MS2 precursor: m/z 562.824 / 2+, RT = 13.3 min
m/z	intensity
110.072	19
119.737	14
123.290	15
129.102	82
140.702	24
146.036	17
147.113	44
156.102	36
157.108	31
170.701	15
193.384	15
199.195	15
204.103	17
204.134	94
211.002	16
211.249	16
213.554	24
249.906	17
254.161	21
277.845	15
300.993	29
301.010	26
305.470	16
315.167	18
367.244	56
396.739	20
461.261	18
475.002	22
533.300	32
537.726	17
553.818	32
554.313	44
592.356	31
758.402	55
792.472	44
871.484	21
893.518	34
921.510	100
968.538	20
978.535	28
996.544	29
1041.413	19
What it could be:
* RPLPQK(lac)EGK	90%
Molecular formula: C49H85N15O15
Calculated mass: 1123.6350 Da
Share of listed intensity explained: 61%
Bond coverage: 7 of 8
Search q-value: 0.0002
Precursor neutral mass: 1123.633 Da
Residues whose order the peaks leave open: P4-Q5
Ions assigned:
110.072	19	none
119.737	14	none
123.290	15	none
129.102	82	y(1)-18
140.702	24	none
146.036	17	none
147.113	44	y(1)
156.102	36	none
157.108	31	none
170.701	15	none
193.384	15	none
199.195	15	none
204.103	17	none
204.134	94	y(2)
211.002	16	none
211.249	16	none
213.554	24	none
249.906	17	none
254.161	21	b(2)
277.845	15	none
300.993	29	none
301.010	26	none
305.470	16	none
315.167	18	y(3)-18
367.244	56	b(3)
396.739	20	b(6)^2
461.261	18	b(7)^2
475.002	22	none
533.300	32	none
537.726	17	none
553.818	32	prec-18^2
554.313	44	prec-17^2
592.356	31	b(5)
758.402	55	y(6)
792.472	44	b(6)
871.484	21	y(7)
893.518	34	a(7)
921.510	100	b(7)
968.538	20	y(8)
978.535	28	b(8)
996.544	29	none
1041.413	19	none

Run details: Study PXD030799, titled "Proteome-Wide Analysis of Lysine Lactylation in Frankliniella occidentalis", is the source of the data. The sample originates from Frankliniella sp. BIOUG14947-G11. Sample conditions: material: whole insect; extract: anti-lactyllysine immunoaffinity enrichment. Peptides were produced with trypsin as the protease. Instrument = Q Exactive HF; fragmentation = HCD.